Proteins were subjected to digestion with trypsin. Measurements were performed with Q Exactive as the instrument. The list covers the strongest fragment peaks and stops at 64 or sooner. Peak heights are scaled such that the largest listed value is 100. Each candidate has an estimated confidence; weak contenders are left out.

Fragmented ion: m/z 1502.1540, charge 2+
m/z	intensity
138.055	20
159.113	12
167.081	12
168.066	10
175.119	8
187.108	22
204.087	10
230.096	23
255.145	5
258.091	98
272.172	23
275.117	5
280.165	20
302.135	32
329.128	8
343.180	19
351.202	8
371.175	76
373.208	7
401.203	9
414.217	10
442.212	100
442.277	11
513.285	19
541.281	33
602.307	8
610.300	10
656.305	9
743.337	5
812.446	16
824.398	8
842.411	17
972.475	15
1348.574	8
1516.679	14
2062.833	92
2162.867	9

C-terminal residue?
Arginine, i.e. R.

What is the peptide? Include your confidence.
SVDVPC(cam)IAVPEC(cam)C(cam)PASC(cam)EC(cam)PLC(cam)GLPR
Certainty: 99%

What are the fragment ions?
175.119 → y1
272.172 → y2
442.277 → y4
602.307 → y5
812.446 → y7
972.475 → y8
1348.574 → y11
1516.679 → y13
2062.833 → y17
187.108 → b2
302.135 → b3
401.203 → b4
842.411 → b8
255.145 → y2-NH3
824.398 → b8-H2O
159.113 → a2
373.208 → a4
329.128 → internal-C(cam)PA
371.175 → internal-PC(cam)I
442.212 → internal-PC(cam)IA
541.281 → internal-PC(cam)IAV